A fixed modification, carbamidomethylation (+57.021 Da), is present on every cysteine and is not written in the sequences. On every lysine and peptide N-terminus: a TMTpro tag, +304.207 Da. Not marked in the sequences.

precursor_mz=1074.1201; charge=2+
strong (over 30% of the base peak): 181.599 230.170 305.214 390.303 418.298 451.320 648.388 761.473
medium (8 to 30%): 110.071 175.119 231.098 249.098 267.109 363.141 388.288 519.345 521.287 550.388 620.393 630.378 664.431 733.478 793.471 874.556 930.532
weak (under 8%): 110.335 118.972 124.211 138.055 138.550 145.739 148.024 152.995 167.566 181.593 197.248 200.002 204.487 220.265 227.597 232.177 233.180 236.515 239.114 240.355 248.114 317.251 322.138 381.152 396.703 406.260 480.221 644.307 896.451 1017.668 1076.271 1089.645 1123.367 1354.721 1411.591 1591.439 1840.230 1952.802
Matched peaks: y1 +K at 451.320, y2 +V at 550.388, y3 +N at 664.431, y4 +E at 793.471, y5 +H at 930.532, b1 +L at 418.298, b2 +T at 519.345, b3 +E at 648.388, b4 +I at 761.473, b5 +I at 874.556, b7 +NT at 1089.645, y6-NH3^2 at 521.287, b3-H2O at 630.378, a1 at 390.303, a3 at 620.393, a4 at 733.478, internal-TE at 231.098, internal-HE-CO at 239.114, internal-HE-H2O at 249.098, internal-HE at 267.109, internal-HEN-H2O at 363.141, internal-HEN at 381.152, internal-HENV at 480.221, imm(H) at 110.071, cleaved tag at 305.214
Shortlist:
- LTEIINTQHENVK: 0.99
Mods: only the fixed ones
Elemental formula: C82[13C]14H161N21[15N]4O29
Calculated monoisotopic mass: 2146.2243 Da
Error: +0.6 ppm
Matched intensity: 60%
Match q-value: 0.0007
Protein: Glycerol-3-phosphate dehydrogenase [NAD(+)], cytoplasmic (Gpd1, P13707)
Location: 50-62
Taxon: Mus musculus
Observed mass: 2146.226 Da

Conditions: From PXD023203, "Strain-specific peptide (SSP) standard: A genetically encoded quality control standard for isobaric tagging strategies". Sample from Mus musculus. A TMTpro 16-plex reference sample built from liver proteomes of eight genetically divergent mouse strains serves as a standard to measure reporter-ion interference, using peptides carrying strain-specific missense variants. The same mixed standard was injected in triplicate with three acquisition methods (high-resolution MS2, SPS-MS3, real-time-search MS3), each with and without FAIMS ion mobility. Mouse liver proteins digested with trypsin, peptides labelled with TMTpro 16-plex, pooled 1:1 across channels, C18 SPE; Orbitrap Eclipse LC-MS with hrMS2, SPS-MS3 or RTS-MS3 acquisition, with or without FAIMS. Sample conditions: material: liver; mixed channels: liver from 8 mouse strains (129S1/SvImJ, A/J, C57BL/6J, CAST/EiJ, NOD/ShiLtJ, NZO/HlLtJ, PWK/PhJ, WSB/EiJ). Proteins were cut into peptides with trypsin. Acquisition details: instrument Orbitrap Eclipse, fragmentation HCD.